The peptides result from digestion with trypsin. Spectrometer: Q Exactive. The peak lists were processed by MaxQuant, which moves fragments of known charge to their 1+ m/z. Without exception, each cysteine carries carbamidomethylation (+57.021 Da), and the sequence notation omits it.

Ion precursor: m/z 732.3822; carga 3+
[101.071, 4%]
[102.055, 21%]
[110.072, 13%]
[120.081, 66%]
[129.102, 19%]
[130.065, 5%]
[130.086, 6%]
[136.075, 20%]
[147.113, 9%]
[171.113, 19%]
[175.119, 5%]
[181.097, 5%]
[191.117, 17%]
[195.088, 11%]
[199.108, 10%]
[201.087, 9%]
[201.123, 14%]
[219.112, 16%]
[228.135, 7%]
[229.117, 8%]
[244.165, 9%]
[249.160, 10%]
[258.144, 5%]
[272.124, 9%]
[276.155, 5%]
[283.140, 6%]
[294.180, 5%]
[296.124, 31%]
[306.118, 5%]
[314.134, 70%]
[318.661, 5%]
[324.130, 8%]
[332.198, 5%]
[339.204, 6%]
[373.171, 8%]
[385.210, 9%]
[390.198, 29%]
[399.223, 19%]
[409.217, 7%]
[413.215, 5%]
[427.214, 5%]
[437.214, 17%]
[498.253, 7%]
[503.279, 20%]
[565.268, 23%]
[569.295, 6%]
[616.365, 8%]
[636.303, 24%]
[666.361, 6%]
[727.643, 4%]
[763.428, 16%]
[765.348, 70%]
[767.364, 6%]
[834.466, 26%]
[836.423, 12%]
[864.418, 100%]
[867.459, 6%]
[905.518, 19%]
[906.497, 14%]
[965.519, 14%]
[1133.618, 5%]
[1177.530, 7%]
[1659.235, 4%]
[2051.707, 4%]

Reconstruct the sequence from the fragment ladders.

Precursor: m/z 732.3822; charge: 3+; neutral mass: 2194.125 Da.

We read the y series from the C-terminus, starting from water plus a proton (19.018):
y1 147.113: +128.095 = K
y2 276.155: +129.042 = E
y3 390.198: +114.043 = N
y4 503.279: +113.081 = L/I
y5 616.365: +113.086 = L/I
y6 763.428: +147.063 = F
y7 834.466: +71.038 = A
y8 905.518: +71.052 = A
y10 1133.618: +228.100 = maybe D + L/I, or E + V, or M + P, or N + N; order not shown
Difference between MH+ and the last y ion: 1061.51 = an open gap

b ions in order from the N-terminus, measured from a proton (1.007):
b2 195.088: +194.081 = maybe G + H; order not shown
b3 324.130: +129.042 = E
b4 437.214: +113.084 = L/I
b5 565.268: +128.054 = Q
b6 636.303: +71.035 = A
b7 765.348: +129.045 = E
b8 864.418: +99.070 = V
b ion 1177.530: +313.112 = an open gap

Given the precursor mass, the b ion at 864.418 and the y ion at 1133.618 break bonds that are 198.10 apart: maybe P + T; order not shown
Given the precursor mass, the b ion at 1177.530 and the y ion at 1133.618 break bonds that are 115.01 apart: D
Given the precursor mass, the b ion at 1177.530 and the y ion at 905.518 break bonds that are 113.09 apart: L/I

So far the sequence reads [gap 194.081]ELQAEV[gap 198.10]DLAAFLLNEK, with masses in place of the unread parts. Any L could be I.

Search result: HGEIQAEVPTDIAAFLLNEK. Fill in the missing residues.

194.081 = HG (calculated 194.080)
198.10 = PT (calculated 198.100)
Total: 2194.127 Da calculated, 2194.125 Da from the precursor.

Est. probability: 99%
Matched peaks:
| m/z | ion |
|---|---|
| 147.113 | y1+ |
| 276.155 | y2+ |
| 390.198 | y3+ |
| 503.279 | y4+ |
| 616.365 | y5+ |
| 763.428 | y6+ |
| 834.466 | y7+ |
| 905.518 | y8+ |
| 1133.618 | y10+ |
| 666.361 | y12++ |
| 195.088 | b2+ |
| 324.130 | b3+ |
| 437.214 | b4+ |
| 219.112 | b4++ |
| 565.268 | b5+ |
| 283.140 | b5++ |
| 636.303 | b6+ |
| 318.661 | b6++ |
| 765.348 | b7+ |
| 864.418 | b8+ |
| 1177.530 | b11+ |
| 129.102 | y1-H2O+ |
| 130.086 | y1-NH3+ |
| 258.144 | y2-H2O+ |
| 373.171 | y3-NH3+ |
| 306.118 | b3-H2O+ |
| 409.217 | a4+ |
| 836.423 | a8+ |
| 171.113 | int PT-CO |
| 181.097 | int PT-H2O |
| 199.108 | int PT |
| 201.087 | int AE |
| 201.123 | int EV-CO |
| 228.135 | int LN |
| 229.117 | int EV |
| 296.124 | int PTD-H2O |
| 314.134 | int PTD |
| 332.198 | int AFL |
| 498.253 | int PTDIA |
| 569.295 | int PTDIAA |
| 101.071 | imm Q |
| 102.055 | imm E |
| 110.072 | imm H |
| 120.081 | imm F |